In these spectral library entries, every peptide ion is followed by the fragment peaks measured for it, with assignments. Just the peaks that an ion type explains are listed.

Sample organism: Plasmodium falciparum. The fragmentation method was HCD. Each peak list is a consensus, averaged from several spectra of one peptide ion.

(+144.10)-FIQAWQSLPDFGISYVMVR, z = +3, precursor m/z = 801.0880
```
136.076 0.08 "imm(Y)"
145.109 0.16 "tag ion"
159.092 0.40 "imm(W)"
175.120 0.16 "y1"
292.178 0.11 "b1"
360.157 0.06 "int PDF"
405.230 0.07 "y3"
405.265 0.12 "b2"
417.177 0.08 "int PDFG"
504.298 0.06 "y4"
505.328 0.06 "a3"
533.321 0.50 "b3"
604.359 1.00 "b4"
642.329 0.05 "y11++"
667.358 0.10 "y5"
754.391 0.35 "y6"
762.445 0.12 "a5"
790.439 0.24 "b5"
867.475 0.11 "y7"
918.495 0.13 "b6"
924.498 0.34 "y8"
987.517 0.23 "b7-H2O"
1005.530 0.12 "b7"
1071.568 0.28 "y9"
1100.604 0.08 "b8-H2O"
1186.587 0.12 "y10"
1283.648 0.72 "y11"
```
Confidence: 0.99